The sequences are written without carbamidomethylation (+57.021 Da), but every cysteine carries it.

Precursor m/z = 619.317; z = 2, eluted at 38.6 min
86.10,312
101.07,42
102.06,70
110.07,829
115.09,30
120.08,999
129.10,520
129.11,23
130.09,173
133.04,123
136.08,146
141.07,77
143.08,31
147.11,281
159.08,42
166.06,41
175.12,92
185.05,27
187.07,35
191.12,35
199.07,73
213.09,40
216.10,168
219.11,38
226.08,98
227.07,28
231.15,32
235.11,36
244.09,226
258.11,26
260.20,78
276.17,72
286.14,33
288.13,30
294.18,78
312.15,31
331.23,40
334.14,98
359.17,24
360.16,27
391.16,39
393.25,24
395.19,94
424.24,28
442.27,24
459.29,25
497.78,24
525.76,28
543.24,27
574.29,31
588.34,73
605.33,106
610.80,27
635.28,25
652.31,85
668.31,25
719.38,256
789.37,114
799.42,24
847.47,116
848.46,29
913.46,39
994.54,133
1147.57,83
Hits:
1. NEFKMEQALK (confidence 99%)
Modifications: none | Chemical formula: C54H88N14O17S | Theoretical neutral mass: 1236.6173 Da | Organism: Dreissena polymorpha | Measured neutral mass: 1236.619 Da | Order not shown by the fragments: N1-E2
Annotated peaks:
120.08 → imm F
129.10 → y(1)-H2O
86.10 → imm L/I
147.11 → y(1)
719.38 → y(6)
244.09 → b(2)
130.09 → y(1)-NH3
216.10 → a(2)
994.54 → y(8)
847.47 → y(7)
226.08 → b(2)-H2O
260.20 → y(2)
588.34 → y(5)
276.17 → internal FK
102.06 → imm E
101.07 → imm Q
331.23 → y(3)
391.16 → b(3)
227.07 → b(2)-NH3
424.24 → y(7)^2+
610.80 → prec-NH3^2+
459.29 → y(4)
442.27 → y(4)-NH3
497.78 → y(8)^2+

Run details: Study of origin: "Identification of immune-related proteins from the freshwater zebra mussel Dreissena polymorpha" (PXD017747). The analysed material came from Dreissena polymorpha. For digestion, trypsin was used. Spectra from Q Exactive HF.